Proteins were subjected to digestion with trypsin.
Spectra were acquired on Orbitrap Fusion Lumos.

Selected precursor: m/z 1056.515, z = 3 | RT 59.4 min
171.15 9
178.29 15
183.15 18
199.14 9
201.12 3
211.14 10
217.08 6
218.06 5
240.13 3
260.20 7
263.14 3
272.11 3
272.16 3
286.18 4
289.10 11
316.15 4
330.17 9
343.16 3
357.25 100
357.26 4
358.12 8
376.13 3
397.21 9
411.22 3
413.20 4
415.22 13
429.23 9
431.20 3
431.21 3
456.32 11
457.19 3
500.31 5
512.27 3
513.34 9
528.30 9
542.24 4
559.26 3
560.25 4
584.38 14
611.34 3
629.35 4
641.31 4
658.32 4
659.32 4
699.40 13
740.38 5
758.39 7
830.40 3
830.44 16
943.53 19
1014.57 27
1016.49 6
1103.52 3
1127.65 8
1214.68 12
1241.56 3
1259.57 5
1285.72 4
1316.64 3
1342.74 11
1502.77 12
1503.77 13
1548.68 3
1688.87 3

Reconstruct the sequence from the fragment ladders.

Given a precursor m/z of 1056.515 and a charge of 3+, the neutral mass equals 3166.523 Da.

With water plus a proton (19.018) as the starting point, the y ladder from the C-terminus reads:
y2 260.20: +241.18 = possibly K + L/I (order not shown)
y3 357.25: +97.05 = P
y4 456.32: +99.07 = V
y5 513.34: +57.02 = G
y6 584.38: +71.04 = A
y7 699.40: +115.02 = D
y8 830.44: +131.04 = M
y9 943.53: +113.09 = L/I
y10 1014.57: +71.04 = A
y11 1127.65: +113.08 = L/I
y12 1214.68: +87.03 = S
y13 1285.72: +71.04 = A
y14 1342.74: +57.02 = G
y15 1502.77: +160.03 = C(+57.02)
y17 1688.87: +186.10 = possibly S + V (order not shown)
Delta (MH+ - last y): 1478.66 = a stretch of undetermined residues

Here is the b series, read from the N-terminus and starting from a proton (1.007):
b2 199.14: +198.13 = maybe V + V
b3 286.18: +87.04 = S
b4 415.22: +129.04 = E
b5 528.30: +113.08 = L/I
b6 629.35: +101.05 = T
b7 758.39: +129.04 = E
b? 1016.49: +258.10 = maybe E + E
b? 1103.52: +87.03 = S

Joining the ladders at b 1103.52 and y 1688.87: 376.15 = a stretch of undetermined residues

Combined: <gap 198.13>SELTE<gap 258.10>S<gap 376.15><gap 186.10>C(cam)GASLALMDAGVP<gap 241.18>. These steps give only the mass of each gap. L = Leu or Ile.

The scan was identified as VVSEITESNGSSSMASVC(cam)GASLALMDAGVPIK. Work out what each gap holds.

The gap of 198.13 is VV, calculated 198.137.
The gap of 258.10 is SNG, calculated 258.096.
The gap of 376.15 is SSMA, calculated 376.142.
The gap of 186.10 is SV, calculated 186.100.
The gap of 241.18 is IK, calculated 241.179.
Calculated mass 3166.520 Da; observed 3166.523 Da.

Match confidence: 99%
Assigned peaks:
  171.15 a2
  183.15 internal PI-CO
  199.14 b2
  201.12 internal SL
  211.14 internal PI
  217.08 internal SE
  218.06 internal C(cam)G
  260.20 y2
  272.16 internal ASL
  286.18 b3
  289.10 internal C(cam)GA
  316.15 internal VSE
  330.17 internal SEI
  343.16 internal DAGV
  357.25 y3
  376.13 internal C(cam)GAS
  397.21 b4-H2O
  415.22 b4
  429.23 internal VSEI
  431.20 internal ALMD
  431.21 internal SEIT
  456.32 y4
  500.31 a5
  513.34 y5
  528.30 b5
  584.38 y6
  611.34 b6-H2O
  629.35 b6
  699.40 y7
  740.38 b7-H2O
  758.39 b7
  830.44 y8
  943.53 y9
  1014.57 y10
  1016.49 b10
  1103.52 b11
  1127.65 y11
  1214.68 y12
  1259.57 b13-H2O
  1285.72 y13
  1342.74 y14
  1502.77 y15
  1503.77 y15+i
  1548.68 b16-H2O
  1688.87 y17